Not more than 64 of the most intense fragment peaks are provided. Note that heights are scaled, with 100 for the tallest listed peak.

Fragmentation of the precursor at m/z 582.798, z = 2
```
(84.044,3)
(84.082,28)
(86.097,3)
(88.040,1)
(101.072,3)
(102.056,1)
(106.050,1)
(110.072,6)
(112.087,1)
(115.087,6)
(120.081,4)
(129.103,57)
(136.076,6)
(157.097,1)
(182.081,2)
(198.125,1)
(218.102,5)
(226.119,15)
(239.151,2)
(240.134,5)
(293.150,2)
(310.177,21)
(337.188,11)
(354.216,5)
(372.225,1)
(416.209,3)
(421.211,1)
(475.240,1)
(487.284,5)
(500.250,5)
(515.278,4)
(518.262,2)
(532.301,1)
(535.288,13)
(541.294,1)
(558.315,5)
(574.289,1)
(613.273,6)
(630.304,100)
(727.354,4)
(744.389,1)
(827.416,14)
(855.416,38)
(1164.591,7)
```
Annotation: 84.044 immonium Q-NH3, 84.082 immonium K-NH3, 88.040 immonium D, 101.072 immonium Q, 112.087 immonium R-NH3, 136.076 immonium Y, 182.081 y1, 198.125 PQ-CO internal, 226.119 PQ internal, 293.150 y2-NH3, 310.177 y2, 354.216 PQK internal, 416.209 b3, 421.211 y3-NH3, 487.284 a4, 515.278 b4, 518.262 y4-NH3, 535.288 y4, 574.289 p-NH3++, 613.273 b5-NH3, 630.304 b5, 727.354 b6, 827.416 a7, 855.416 b7, 1164.591 p
Ranked matches: {"RMQVDPQKY": "confident, 99%"}
PTMs: none; Molecular formula: C50H81N15O15S; Intensity explained: 71%; Cleavages seen: 6 of 8; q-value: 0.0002; Protein: Solute carrier family 25 member 3 (SLC25A3, Q00325); Location: 92-100; Taxon: Homo sapiens; Neutral mass: 1163.581 Da

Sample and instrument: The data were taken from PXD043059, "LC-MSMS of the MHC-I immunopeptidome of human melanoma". Taxon: Homo sapiens. No digest: the peptides were measured without adding a protease. Note that the instrument was orbitrap.